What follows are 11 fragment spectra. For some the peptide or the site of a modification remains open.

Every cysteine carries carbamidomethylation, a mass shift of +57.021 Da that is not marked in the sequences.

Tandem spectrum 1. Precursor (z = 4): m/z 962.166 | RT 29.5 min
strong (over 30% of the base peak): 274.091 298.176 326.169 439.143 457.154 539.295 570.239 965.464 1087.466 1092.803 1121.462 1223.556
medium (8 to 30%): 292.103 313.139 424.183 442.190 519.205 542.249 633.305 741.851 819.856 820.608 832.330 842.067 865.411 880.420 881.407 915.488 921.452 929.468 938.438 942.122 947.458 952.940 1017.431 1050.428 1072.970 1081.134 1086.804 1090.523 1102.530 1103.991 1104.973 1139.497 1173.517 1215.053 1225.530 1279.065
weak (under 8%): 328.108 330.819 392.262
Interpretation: EDPDIPESQMEEPAAHDTEATATDYHTTSHPGTHK (fairly confident)
Protein match: Band 3 anion transport protein (SLC4A1, P02730) | Protein positions: 22-56 | Stretches of unproven order: E1-D4, P6-E7, S8-E12, P13-A14, H16-D24, T27-H30, P31-K35
Assignments:
539.295,y5
965.464,y9
1102.530,y10
633.305,y11++
1103.991,y20++
1139.497,y21++
1223.556,y23++
1017.431,y28+++
1092.803,y30+++
457.154,b4
570.239,b5
947.458,y9-H2O
1215.053,y23-NH3++
1279.065,y24-H2O++
439.143,b4-H2O
326.169,int. PDI
442.190,int. PESQ

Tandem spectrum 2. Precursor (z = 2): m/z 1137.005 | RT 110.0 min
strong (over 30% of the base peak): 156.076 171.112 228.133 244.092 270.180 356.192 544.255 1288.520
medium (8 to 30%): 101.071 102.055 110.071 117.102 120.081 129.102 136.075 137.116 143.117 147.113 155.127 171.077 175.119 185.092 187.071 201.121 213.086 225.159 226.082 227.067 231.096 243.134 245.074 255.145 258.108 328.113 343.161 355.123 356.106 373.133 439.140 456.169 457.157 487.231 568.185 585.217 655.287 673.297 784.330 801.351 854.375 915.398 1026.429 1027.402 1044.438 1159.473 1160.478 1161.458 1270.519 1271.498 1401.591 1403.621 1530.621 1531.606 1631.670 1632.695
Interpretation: GLVQDKTELEDENQEGMTVH as its M+1 isotope (tentative); or GLVQ[Deamidated]DKTELEDENQEGMTVH (tentative)
The extra dalton could be deamidation or an isotope peak.
Protein match: Transport and Golgi organization protein 1 homolog (MIA3, Q5JRA6) | Protein positions: 477-496
Assignments (first sequence):
156.076,y1
255.145,y2
356.192,y3
487.231,y4
544.255,y5
673.297,y6
801.351,y7
915.398,y8
1044.438,y9
1159.473,y10
1288.520,y11
1401.591,y12
1530.621,y13
1631.670,y14
171.112,b2
270.180,b3
655.287,y6-H2O
784.330,y7-NH3
1026.429,y9-H2O
1027.402,y9-NH3
1271.498,y11-NH3
143.117,a2
187.071,int. EG
201.121,int. TV
213.086,int. TE-H2O
227.067,int. ED-H2O
228.133,int. VQ
231.096,int. TE
243.134,int. EL
244.092,int. QD
245.074,int. ED
258.108,int. QE
343.161,int. VQD
101.071,imm Q
102.055,imm E
110.071,imm H
1160.478,y10 iso1

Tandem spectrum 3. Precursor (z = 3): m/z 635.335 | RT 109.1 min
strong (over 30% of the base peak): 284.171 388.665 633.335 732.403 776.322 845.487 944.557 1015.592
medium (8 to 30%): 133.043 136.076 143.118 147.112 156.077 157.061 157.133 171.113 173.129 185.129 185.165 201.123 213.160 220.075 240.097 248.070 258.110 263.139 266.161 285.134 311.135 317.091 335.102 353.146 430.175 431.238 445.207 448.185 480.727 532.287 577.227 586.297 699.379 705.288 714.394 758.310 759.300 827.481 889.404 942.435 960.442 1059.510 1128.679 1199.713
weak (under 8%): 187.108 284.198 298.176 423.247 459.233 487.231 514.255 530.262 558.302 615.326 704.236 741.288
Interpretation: CSSLEQALAVLVTTFHK (confident)
Protein match: Protein S100-A2 (S100A2, P29034) | Protein positions: 3-19 | Stretches of unproven order: C1-S2
Assignments:
147.112,y1
284.171,y2
431.238,y3
532.287,y4
633.335,y5
732.403,y6
845.487,y7
423.247,y7++
944.557,y8
1015.592,y9
1128.679,y10
1199.713,y11
248.070,b2
335.102,b3
448.185,b4
577.227,b5
705.288,b6
776.322,b7
889.404,b8
960.442,b9
1059.510,b10
266.161,y2-H2O
615.326,y5-H2O
714.394,y6-H2O
827.481,y7-H2O
317.091,b3-H2O
430.175,b4-H2O
758.310,b7-H2O
759.300,b7-NH3
942.435,b9-H2O
133.043,a1
220.075,a2
143.118,int. AV-CO
157.133,int. AL-CO
171.113,int. AV
173.129,int. SL-CO
185.129,int. AL
185.165,int. VL-CO
201.123,int. SL
213.160,int. VL
240.097,int. EQ-H2O
258.110,int. EQ
284.198,int. LAV
285.134,int. FH
487.231,int. TTFH

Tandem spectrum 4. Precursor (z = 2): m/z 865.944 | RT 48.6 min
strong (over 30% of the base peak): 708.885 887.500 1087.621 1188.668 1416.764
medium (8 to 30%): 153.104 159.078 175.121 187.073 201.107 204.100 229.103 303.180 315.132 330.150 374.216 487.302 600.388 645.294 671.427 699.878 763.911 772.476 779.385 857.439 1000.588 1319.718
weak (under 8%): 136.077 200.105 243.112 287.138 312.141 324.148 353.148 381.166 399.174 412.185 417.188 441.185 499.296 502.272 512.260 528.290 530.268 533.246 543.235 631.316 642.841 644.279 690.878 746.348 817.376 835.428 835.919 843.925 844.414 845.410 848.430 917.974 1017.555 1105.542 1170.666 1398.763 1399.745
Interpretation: DAQPMTSLDTAILAQR (confident)
Protein match: Serine/threonine-protein kinase 40 (STK40, Q8N2I9) | Protein positions: 416-431 | Stretches of unproven order: D1-A2
Assignments:
175.121,y1
303.180,y2
374.216,y3
487.302,y4
600.388,y5
671.427,y6
772.476,y7
887.500,y8
1000.588,y9
1087.621,y10
1188.668,y11
1319.718,y12
1416.764,y13
708.885,y13++
187.073,b2
315.132,b3
412.185,b4
644.279,b6
1170.666,y11-H2O
1398.763,y13-H2O
1399.745,y13-NH3
699.878,y13-H2O++
763.911,y14-H2O++
159.078,a2
287.138,a3
857.439,prec-NH3++
200.105,int. AQ
201.107,int. PM-CO
229.103,int. PM
312.141,int. PMT-H2O
330.150,int. PMT
530.268,int. PMTSL
645.294,int. PMTSLD

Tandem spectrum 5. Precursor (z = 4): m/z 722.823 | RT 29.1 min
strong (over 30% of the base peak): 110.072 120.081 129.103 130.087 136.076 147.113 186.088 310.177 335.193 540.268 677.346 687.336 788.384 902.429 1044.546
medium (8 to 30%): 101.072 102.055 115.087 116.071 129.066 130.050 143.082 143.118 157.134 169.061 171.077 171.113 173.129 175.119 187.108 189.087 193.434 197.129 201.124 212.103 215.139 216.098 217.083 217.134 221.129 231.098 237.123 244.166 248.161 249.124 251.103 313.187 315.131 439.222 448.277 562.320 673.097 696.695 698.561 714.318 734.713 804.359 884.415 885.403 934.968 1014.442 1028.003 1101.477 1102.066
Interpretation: [Carbamyl]-LSSFIDKGQELCADYSENTFTEYK (fairly confident)
Protein match: Vitamin D-binding protein (GC, P02774) | Protein positions: 396-419 | Stretches of unproven order: L1-E17
Assignments:
147.113,y1
310.177,y2
439.222,y3
540.268,y4
687.336,y5
788.384,y6
902.429,y7
130.087,y1-NH3
884.415,y7-H2O
885.403,y7-NH3
1014.442,y8-NH3
129.103,a1
186.088,int. GQ
189.087,int. SE-CO
216.098,int. NT
217.083,int. SE
221.129,int. TF-CO
231.098,int. TE
249.124,int. TF
251.103,int. YS
315.131,int. GQE
101.072,imm Q
102.055,imm E
120.081,imm F
136.076,imm Y

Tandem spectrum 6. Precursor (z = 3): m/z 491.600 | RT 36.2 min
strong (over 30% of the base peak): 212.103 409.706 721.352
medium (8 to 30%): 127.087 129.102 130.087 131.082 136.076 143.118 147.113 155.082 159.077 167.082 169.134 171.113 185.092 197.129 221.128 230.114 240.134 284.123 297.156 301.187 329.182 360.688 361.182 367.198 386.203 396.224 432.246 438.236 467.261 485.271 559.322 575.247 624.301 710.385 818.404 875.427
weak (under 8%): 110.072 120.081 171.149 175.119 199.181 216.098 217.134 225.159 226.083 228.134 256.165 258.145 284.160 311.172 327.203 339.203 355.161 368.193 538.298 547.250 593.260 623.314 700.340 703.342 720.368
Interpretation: ASAVVGLGPPGEAGYK (fairly confident)
Protein match: Interleukin-4 receptor subunit alpha (IL4R, P24394) | Protein positions: 589-604 | Stretches of unproven order: A1-S2, V5-G6, G11-E12, G14-Y15
Assignments:
147.113,y1
367.198,y3
438.236,y4
624.301,y6
721.352,y7
361.182,y7++
818.404,y8
409.706,y8++
875.427,y9
159.077,b2
230.114,b3
329.182,b4
485.271,b6
129.102,y1-H2O
130.087,y1-NH3
703.342,y7-H2O
212.103,b3-H2O
311.172,b4-H2O
467.261,b6-H2O
131.082,a2
301.187,a4
127.087,int. GP-CO
143.118,int. AV-CO
155.082,int. GP
171.113,int. AV
228.134,int. GLG
240.134,int. SAV-H2O
256.165,int. VVG
258.145,int. SAV
284.123,int. PGE
327.203,int. AVVG
355.161,int. PGEA
575.247,int. PGEAGY
136.076,imm Y

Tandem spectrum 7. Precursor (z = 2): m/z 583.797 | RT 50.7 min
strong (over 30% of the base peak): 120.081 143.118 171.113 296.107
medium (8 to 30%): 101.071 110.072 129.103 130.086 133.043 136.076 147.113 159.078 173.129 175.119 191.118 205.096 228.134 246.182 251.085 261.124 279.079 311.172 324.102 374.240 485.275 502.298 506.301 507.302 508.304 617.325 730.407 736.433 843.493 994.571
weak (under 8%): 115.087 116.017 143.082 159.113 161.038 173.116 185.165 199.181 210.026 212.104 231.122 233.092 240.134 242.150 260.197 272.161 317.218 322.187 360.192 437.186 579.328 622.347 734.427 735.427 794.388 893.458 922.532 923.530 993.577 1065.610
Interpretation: CYILDQGGLK (confident)
Protein match: Villin-1 (VIL1, P09327) | Protein positions: 285-294 | Stretches of unproven order: C1-Y2
Assignments:
147.113,y1
260.197,y2
317.218,y3
374.240,y4
502.298,y5
617.325,y6
730.407,y7
843.493,y8
324.102,b2
437.186,b3
129.103,y1-H2O
130.086,y1-NH3
485.275,y5-NH3
133.043,a1
296.107,a2
228.134,int. GGL
101.071,imm Q
136.076,imm Y

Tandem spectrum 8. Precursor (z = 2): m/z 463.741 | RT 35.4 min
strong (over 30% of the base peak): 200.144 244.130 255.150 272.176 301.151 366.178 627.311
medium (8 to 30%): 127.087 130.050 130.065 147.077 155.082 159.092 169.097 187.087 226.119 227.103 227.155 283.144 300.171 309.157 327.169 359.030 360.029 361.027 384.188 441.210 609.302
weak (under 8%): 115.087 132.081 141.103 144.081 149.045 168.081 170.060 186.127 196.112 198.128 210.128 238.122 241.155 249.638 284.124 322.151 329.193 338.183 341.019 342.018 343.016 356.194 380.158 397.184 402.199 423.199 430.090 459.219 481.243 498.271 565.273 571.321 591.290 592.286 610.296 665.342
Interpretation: WLPAGTGPQ (confident)
Protein match: Vasodilator-stimulated phosphoprotein (VASP, P50552) | Protein positions: 23-31 | Stretches of unproven order: W1-L2, P3-A4
Assignments:
147.077,y1
244.130,y2
301.151,y3
402.199,y4
459.219,y5
627.311,y7
300.171,b2
130.050,y1-NH3
226.119,y2-H2O
227.103,y2-NH3
284.124,y3-NH3
384.188,y4-H2O
441.210,y5-H2O
609.302,y7-H2O
665.342,b7-H2O
272.176,a2
127.087,int. GP-CO
141.103,int. PA-CO
155.082,int. GP
169.097,int. PA
327.169,int. PAGT
481.243,int. PAGTGP
159.092,imm W

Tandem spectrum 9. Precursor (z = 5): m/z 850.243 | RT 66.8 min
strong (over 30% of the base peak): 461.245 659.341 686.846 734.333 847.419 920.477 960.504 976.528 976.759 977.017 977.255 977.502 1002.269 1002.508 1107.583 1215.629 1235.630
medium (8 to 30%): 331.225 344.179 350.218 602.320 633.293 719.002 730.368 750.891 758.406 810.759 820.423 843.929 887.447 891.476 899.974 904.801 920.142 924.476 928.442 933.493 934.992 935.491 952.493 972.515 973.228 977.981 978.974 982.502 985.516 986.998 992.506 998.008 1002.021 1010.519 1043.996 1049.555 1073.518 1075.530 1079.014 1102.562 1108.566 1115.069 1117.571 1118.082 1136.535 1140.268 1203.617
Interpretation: LETPDFQLFKNGVAQEPVHLDSPAIKHQFLLTGDTQGR (fairly confident)
Protein match: Alpha-1B-glycoprotein (A1BG, P04217) | Protein positions: 53-90 | Stretches of unproven order: L1-T3, P4-V13, A14-E16, P17-V18, H19-L20, P23-I25, G33-D34, T35-R38
Assignments:
461.245,y4
633.293,y6
734.333,y7
847.419,y8
960.504,y9
1107.583,y10
1235.630,y11
686.846,y12++
750.891,y13++
891.476,y16++
934.992,y17++
992.506,y18++
1117.571,y20++
1215.629,y22++
810.759,y22+++
920.142,y25+++
344.179,b3
1108.566,y20-H2O++
1073.518,b9-H2O
350.218,int. VHL
935.491,y17++ iso1
1118.082,y20++ iso1

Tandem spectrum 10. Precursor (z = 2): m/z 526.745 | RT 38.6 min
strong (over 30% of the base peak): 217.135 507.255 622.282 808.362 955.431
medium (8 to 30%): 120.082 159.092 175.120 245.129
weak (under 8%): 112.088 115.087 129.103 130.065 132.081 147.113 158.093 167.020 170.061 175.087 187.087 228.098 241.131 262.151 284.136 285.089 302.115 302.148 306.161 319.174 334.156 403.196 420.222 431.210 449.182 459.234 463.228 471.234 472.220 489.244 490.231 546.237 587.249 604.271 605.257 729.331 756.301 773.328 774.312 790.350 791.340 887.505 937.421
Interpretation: PFWDSTGSR (confident)
Protein match: LBH domain-containing protein 1 (LBHD1, Q9BQE6) | Protein positions: 178-186 | Stretches of unproven order: none
Assignments:
175.120,y1
262.151,y2
319.174,y3
420.222,y4
507.255,y5
622.282,y6
808.362,y7
955.431,y8
245.129,b2
431.210,b3
546.237,b4
791.340,b7
158.093,y1-NH3
302.148,y3-NH3
403.196,y4-NH3
489.244,y5-H2O
490.231,y5-NH3
604.271,y6-H2O
605.257,y6-NH3
790.350,y7-H2O
937.421,y8-H2O
773.328,b7-H2O
217.135,a2
302.115,int. WD
306.161,int. FW-CO
334.156,int. FW
449.182,int. FWD
112.088,imm R-NH3
120.082,imm F
159.092,imm W

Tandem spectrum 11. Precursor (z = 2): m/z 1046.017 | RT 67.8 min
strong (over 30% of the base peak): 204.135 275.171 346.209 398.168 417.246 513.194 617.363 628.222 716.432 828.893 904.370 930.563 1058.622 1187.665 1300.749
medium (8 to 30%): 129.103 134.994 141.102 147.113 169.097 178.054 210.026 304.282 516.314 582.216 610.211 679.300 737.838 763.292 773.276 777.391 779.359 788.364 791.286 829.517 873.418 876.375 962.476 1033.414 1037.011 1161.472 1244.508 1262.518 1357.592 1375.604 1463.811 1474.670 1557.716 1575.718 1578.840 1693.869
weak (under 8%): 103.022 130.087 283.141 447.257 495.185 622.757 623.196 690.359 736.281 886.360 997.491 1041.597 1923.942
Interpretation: PAGGDDDYIEQTLVTVAAAGK (confident)
Protein match: Transcriptional repressor protein YY1 (YY1, P25490) | Protein positions: 138-158 | Stretches of unproven order: none
Assignments:
147.113,y1
204.135,y2
275.171,y3
346.209,y4
417.246,y5
516.314,y6
617.363,y7
716.432,y8
829.517,y9
930.563,y10
1058.622,y11
1187.665,y12
1300.749,y13
1463.811,y14
1578.840,y15
1693.869,y16
997.491,y20++
169.097,b2
283.141,b4
398.168,b5
513.194,b6
628.222,b7
791.286,b8
904.370,b9
1033.414,b10
1161.472,b11
1262.518,b12
1375.604,b13
1474.670,b14
1575.718,b15
129.103,y1-H2O
130.087,y1-NH3
1041.597,y11-NH3
495.185,b6-H2O
610.211,b7-H2O
773.276,b8-H2O
886.360,b9-H2O
1244.508,b12-H2O
1357.592,b13-H2O
1557.716,b15-H2O
141.102,a2
763.292,a8
876.375,a9
1037.011,prec-H2O++

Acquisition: The sample was obtained from Homo sapiens. Method used for fragmentation: HCD.